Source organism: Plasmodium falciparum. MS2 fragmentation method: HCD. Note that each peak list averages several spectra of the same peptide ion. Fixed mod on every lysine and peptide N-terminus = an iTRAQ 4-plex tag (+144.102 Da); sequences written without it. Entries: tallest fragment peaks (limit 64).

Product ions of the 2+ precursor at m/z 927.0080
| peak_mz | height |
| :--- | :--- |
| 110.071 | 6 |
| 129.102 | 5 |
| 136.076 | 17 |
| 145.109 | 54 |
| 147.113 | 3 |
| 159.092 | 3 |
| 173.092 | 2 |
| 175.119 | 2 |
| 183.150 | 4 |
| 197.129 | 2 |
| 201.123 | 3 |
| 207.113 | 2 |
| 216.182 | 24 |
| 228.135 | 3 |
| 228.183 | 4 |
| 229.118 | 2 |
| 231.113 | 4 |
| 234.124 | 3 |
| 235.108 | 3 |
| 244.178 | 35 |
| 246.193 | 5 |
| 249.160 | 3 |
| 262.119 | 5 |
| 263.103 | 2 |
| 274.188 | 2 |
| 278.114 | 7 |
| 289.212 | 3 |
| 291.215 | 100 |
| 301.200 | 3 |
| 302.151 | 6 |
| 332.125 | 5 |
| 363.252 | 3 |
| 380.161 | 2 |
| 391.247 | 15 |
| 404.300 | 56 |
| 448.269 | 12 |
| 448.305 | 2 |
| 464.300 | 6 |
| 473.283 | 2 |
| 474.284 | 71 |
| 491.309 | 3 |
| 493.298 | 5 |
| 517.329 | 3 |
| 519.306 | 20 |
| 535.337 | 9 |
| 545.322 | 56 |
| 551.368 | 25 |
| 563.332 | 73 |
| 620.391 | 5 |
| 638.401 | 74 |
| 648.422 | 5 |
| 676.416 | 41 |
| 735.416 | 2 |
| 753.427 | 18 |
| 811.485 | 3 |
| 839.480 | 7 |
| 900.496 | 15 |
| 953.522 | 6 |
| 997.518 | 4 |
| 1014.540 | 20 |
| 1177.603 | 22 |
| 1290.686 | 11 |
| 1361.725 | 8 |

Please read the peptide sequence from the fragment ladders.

The precursor is at m/z 927.0080, its charge is 2+, and its neutral mass is 1852.001 Da.

y fragments, read from the C-terminus, starting with one water and one proton (19.018):
y1 291.215: +272.197 = K(+144.10)
y2 404.300: +113.085 = L/I
y3 551.368: +147.068 = F
y4 638.401: +87.033 = S
y5 753.427: +115.026 = D
y6 900.496: +147.069 = F
y7 1014.540: +114.044 = N
y8 1177.603: +163.063 = Y
y9 1290.686: +113.083 = L/I
y10 1361.725: +71.039 = A
From: last y ion; to: whole peptide (MH+); difference: 491.28 = a gap (residues unknown)

b ladder, starting at 1.007 for a proton, read from the N-terminus:
b1 244.178: +243.171 = V with the terminal +144.10
b2 391.247: +147.069 = F
b4 563.332: +172.085 = a gap that could be A + T
b5 676.416: +113.084 = L/I
b6 839.480: +163.064 = Y
b7 953.522: +114.042 = N

The complement of y 1361.725 lies 101.04 from b 391.247: T

VFTALYNFDSFIK, calculated mass 1852.001 Da, is the peptide that was matched. The ladders do not distinguish L from I.

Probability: 0.99
Labelled peaks: immonium Y = 136.076, tag ion = 145.109, int(TA) = 173.092, int(SF-CO) = 207.113, a1 = 216.182, int(NF-CO) = 234.124, int(SF) = 235.108, b1 = 244.178, int(NF) = 262.119, int(FD) = 263.103, y1-NH3 = 274.188, int(YN) = 278.114, y1 = 291.215, a2 = 363.252, b2 = 391.247, y2 = 404.300, a3 = 464.300, b3-H2O = 474.284, a4 = 535.337, b4-H2O = 545.322, y3 = 551.368, b4 = 563.332, y4-H2O = 620.391, y4 = 638.401, a5 = 648.422, b5 = 676.416, y5-H2O = 735.416, y5 = 753.427, a6 = 811.485, b6 = 839.480, y6 = 900.496, b7 = 953.522, y7-NH3 = 997.518, y7 = 1014.540, y8 = 1177.603, y9 = 1290.686, y10 = 1361.725